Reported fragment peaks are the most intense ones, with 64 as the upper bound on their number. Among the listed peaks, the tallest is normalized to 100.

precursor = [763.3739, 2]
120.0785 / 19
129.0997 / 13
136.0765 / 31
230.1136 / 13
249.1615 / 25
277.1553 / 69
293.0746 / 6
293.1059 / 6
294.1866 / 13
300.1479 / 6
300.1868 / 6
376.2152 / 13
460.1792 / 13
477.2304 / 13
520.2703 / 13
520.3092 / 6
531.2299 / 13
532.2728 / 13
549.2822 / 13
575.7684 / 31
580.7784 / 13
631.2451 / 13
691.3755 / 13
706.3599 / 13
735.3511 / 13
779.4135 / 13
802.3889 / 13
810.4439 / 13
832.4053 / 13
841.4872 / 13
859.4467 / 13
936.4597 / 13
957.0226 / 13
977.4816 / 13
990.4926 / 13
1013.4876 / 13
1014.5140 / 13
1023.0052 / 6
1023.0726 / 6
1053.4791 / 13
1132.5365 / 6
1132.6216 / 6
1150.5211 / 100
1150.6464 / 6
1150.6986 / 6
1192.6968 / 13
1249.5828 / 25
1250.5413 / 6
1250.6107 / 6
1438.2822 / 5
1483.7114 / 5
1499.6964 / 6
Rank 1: LYVPESMWPEFK
Match confidence: 0.99
Also possible: -
Chemical formula: C74H104N14O19S
Mass error: +0.6 ppm
Intensity explained: 48%
Bonds covered: 6 of 11
Order taken from the database: L1-Y2, E5-M7, P9-E10, F11-K12
Labelled peaks:
120.0785 / 19 <imm(F)>
129.0997 / 13 <none>
136.0765 / 31 <imm(Y)>
230.1136 / 13 <none>
249.1615 / 25 <a2>
277.1553 / 69 <b2>
293.0746 / 6 <none>
293.1059 / 6 <none>
294.1866 / 13 <y2>
300.1479 / 6 <none>
300.1868 / 6 <none>
376.2152 / 13 <none>
460.1792 / 13 <none>
477.2304 / 13 <none>
520.2703 / 13 <y4>
520.3092 / 6 <none>
531.2299 / 13 <none>
532.2728 / 13 <none>
549.2822 / 13 <none>
575.7684 / 31 <y9++>
580.7784 / 13 <none>
631.2451 / 13 <none>
691.3755 / 13 <none>
706.3599 / 13 <y5>
735.3511 / 13 <none>
779.4135 / 13 <none>
802.3889 / 13 <b7-H2O>
810.4439 / 13 <none>
832.4053 / 13 <none>
841.4872 / 13 <none>
859.4467 / 13 <none>
936.4597 / 13 <none>
957.0226 / 13 <none>
977.4816 / 13 <none>
990.4926 / 13 <none>
1013.4876 / 13 <none>
1014.5140 / 13 <none>
1023.0052 / 6 <none>
1023.0726 / 6 <none>
1053.4791 / 13 <y8>
1132.5365 / 6 <none>
1132.6216 / 6 <none>
1150.5211 / 100 <y9>
1150.6464 / 6 <none>
1150.6986 / 6 <none>
1192.6968 / 13 <none>
1249.5828 / 25 <y10>
1250.5413 / 6 <none>
1250.6107 / 6 <none>
1438.2822 / 5 <none>
1483.7114 / 5 <none>
1499.6964 / 6 <none>

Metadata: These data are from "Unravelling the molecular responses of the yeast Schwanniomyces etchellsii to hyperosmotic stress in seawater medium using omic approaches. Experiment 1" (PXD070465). Recorded for this sample: organism: Schwanniomyces etchellsii; strain: CECT 11406; material: yeast cells. The proteins underwent trypsin digestion. Analysis was carried out on TripleTOF 6600+.